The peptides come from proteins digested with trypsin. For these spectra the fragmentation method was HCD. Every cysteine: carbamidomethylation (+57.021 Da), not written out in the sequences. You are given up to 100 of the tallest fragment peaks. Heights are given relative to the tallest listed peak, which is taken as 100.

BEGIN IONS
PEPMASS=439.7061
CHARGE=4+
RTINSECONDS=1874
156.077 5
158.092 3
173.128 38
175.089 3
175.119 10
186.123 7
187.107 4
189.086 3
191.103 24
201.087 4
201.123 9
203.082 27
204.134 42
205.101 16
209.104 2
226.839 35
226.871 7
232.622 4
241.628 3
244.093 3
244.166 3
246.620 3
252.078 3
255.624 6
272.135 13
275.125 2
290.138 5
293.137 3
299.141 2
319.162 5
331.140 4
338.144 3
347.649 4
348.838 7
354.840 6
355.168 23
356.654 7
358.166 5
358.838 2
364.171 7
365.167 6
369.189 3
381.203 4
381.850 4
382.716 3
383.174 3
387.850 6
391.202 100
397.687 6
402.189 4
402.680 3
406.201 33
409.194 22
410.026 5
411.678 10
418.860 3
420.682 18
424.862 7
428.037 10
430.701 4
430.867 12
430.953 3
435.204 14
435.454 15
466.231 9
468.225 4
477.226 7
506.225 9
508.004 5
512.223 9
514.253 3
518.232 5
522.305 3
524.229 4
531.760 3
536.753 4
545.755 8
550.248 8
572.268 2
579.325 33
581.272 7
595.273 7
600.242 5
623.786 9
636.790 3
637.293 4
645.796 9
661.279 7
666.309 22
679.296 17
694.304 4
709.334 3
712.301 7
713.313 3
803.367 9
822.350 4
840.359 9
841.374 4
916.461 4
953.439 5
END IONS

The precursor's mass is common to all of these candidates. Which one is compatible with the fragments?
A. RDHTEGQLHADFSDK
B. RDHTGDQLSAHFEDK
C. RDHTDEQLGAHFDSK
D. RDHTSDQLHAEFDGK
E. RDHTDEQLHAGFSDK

D = RDHTSDQLHAEFDGK. Matched b and y ions per candidate: 7 for A, 6 for B, 6 for C, 28 for D and 6 for E.

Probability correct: 99%
Interpreted peaks: 204.13 is y2 +GK, 319.16 is y3 +D, 466.23 is y4 +F, 595.27 is y5 +E, 666.31 is y6 +A, 803.37 is y7 +H, 402.19 is y7^2, 916.46 is y8 +L, 348.84 is y9^3 +Q, 623.79 is y11^2 +SD, 272.14 is b2 +RD, 409.19 is b3 +H, 205.10 is b3^2, 255.62 is b4^2 +T, 299.14 is b5^2 +S, 712.30 is b6 +D, 356.65 is b6^2, 840.36 is b7 +Q, 420.68 is b7^2, 953.44 is b8 +L, 477.23 is b8^2, 545.76 is b9^2 +H, 364.17 is b9^3, 581.27 is b10^2 +A, 387.85 is b10^3, 645.80 is b11^2 +E, 430.87 is b11^3, 518.23 is b13^3 +FD, 186.12 is y2-H2O, 187.11 is y2-NH3, 246.62 is b4-H2O^2, 290.14 is b5-H2O^2, 347.65 is b6-H2O^2, 822.35 is b7-H2O, 411.68 is b7-H2O^2, 468.23 is b8-H2O^2, 536.75 is b9-H2O^2, 572.27 is b10-H2O^2, 636.79 is b11-H2O^2, 381.20 is a3, 435.20 is p-H2O^4, 435.45 is p-NH3^4, 189.09 is int TS, 201.09 is int AE, 209.10 is int HA, 244.09 is int DQ, 338.14 is int HAE, 637.29 is b11-H2O^2 M+1